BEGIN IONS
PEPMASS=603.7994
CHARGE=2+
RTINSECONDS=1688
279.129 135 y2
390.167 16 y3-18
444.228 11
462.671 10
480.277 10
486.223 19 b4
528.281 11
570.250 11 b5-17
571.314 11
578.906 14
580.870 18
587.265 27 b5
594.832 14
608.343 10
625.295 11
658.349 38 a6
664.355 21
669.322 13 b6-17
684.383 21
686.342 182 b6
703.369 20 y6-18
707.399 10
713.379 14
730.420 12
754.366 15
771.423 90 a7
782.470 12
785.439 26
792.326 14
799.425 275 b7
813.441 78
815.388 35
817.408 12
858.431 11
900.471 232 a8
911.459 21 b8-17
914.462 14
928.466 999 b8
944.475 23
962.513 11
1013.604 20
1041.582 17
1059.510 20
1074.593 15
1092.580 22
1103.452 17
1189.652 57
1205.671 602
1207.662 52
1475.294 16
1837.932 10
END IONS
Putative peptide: DVRDTVLEPY - very strong
Modified residues: none | Chemical formula: C53H83N13O19 | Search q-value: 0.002 | Protein: Zinc finger CCCH domain-containing protein 18 (ZC3H18, Q86VM9) | Organism: Homo sapiens | Neutral mass: 1205.584 Da | Order taken from the database: D1-D4, P9-Y10

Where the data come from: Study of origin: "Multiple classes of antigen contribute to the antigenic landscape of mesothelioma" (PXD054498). Sample species: Homo sapiens. The study maps the HLA class I immunopeptidome of mesothelioma to find candidate vaccine antigens such as cancer-testis antigens, endogenous retrovirus peptides and modified peptides. This deposit holds four pleural effusion cell samples, one per patient with epithelioid mesothelioma, each analysed once; there is no control group. The sample: material: pleural effusion cells; clinical group: epithelioid malignant pleural mesothelioma; extract: HLA class I peptides (W6/32 immunoprecipitation). Data were acquired on peptides that had not been treated with a protease. Run on Bruker Daltonics timsTOF series.